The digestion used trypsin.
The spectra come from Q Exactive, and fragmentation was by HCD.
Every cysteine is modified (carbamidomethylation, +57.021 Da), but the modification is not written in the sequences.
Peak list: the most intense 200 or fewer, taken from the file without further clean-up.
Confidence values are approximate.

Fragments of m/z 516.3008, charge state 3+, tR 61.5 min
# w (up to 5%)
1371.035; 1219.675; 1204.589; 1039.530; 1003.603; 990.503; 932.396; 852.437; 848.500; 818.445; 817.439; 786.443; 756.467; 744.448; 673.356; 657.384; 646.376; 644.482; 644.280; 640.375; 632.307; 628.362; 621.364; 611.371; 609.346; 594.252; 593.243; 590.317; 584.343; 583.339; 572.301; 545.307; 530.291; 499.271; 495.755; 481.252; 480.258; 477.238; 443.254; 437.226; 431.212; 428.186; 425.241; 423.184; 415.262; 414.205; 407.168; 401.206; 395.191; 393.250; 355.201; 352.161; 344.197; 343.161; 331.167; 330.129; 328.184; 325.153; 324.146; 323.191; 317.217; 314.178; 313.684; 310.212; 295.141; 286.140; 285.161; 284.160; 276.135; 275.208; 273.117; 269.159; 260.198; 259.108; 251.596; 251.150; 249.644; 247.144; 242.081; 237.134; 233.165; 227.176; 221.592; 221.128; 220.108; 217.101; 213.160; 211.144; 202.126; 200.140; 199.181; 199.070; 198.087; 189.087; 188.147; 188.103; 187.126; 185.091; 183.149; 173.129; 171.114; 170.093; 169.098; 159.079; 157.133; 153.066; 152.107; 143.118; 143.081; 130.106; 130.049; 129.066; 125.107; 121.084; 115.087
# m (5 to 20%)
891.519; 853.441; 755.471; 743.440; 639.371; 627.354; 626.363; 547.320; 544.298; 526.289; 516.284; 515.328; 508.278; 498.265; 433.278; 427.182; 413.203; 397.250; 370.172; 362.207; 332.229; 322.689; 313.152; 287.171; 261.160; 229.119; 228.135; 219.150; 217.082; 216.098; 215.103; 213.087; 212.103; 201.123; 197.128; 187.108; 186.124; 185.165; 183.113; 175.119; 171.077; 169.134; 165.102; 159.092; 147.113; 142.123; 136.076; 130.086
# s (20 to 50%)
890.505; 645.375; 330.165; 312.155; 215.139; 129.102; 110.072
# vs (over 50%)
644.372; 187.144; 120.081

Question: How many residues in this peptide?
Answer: The peptide is 14 residues long.

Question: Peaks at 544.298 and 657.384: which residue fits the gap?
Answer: With a residue mass of 113.084, leucine or isoleucine (L/I) matches the gap of 113.086.

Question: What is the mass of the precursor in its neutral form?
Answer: 1545.881 Da, where the mass equals 3 times (m/z − 1.00728).

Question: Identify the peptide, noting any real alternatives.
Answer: LTLDTIFVPNTGKK
Assignment confidence: 99%

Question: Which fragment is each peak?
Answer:
120.08: imm(F)
121.08: imm(F) M+1
129.10: y1-H2O
130.09: y1-NH3
130.11: y1-H2O M+1
147.11: y1
186.12: internal GK
187.13: internal GK M+1
187.14: a2
188.10: internal NT-CO
188.15: a2 M+1
189.09: internal DT-CO
197.13: b2-H2O
198.09: internal NT-H2O
199.07: internal DT-H2O
201.12: internal LD-CO
202.13: internal LD-CO M+1
212.10: internal PN
215.14: b2
216.10: internal NT
217.08: internal DT
217.10: internal NT M+1
219.15: internal FV-CO
229.12: internal LD
233.17: internal IF-CO
247.14: internal FV
261.16: internal IF
269.16: internal TGK-H2O
273.12: internal NTG
275.21: y2
287.17: internal TGK
295.14: internal PNT-H2O
310.21: b3-H2O
312.16: internal TLD-H2O
313.15: internal PNT
313.68: y6-H2O++
314.18: y6-NH3++
322.69: y6++
323.19: y6++ M+1
330.17: internal TLD
331.17: internal TLD M+1
332.23: y3
344.20: internal FVP
362.21: internal TIF
370.17: internal PNTG
415.26: y4-H2O
425.24: b4-H2O
431.21: internal TLDT
433.28: y4
443.25: b4
498.27: internal PNTGK
499.27: internal PNTGK M+1
526.29: b5-H2O
530.29: y5-NH3
544.30: b5
547.32: y5
626.36: y6-H2O
627.35: y6-NH3
628.36: y6-NH3 M+1
639.37: b6-H2O
640.38: b6-H2O M+1
644.37: y6
645.38: y6 M+1
646.38: y6 M+2
657.38: b6
743.44: y7
744.45: y7 M+1
786.44: b7-H2O
890.51: y8
1003.60: y9
1219.68: y11

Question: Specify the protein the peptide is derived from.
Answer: Non-selective voltage-gated ion channel VDAC3 (VDAC3, Q9Y277), residues 97 to 110.

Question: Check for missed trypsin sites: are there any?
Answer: After K13; 1 in total.

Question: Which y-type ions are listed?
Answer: y1, y2, y3, y4, y5, y6, y7, y8, y9 and y11.

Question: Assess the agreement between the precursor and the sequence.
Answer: The calculated m/z comes out at 516.2995, for an error of +2.5 ppm.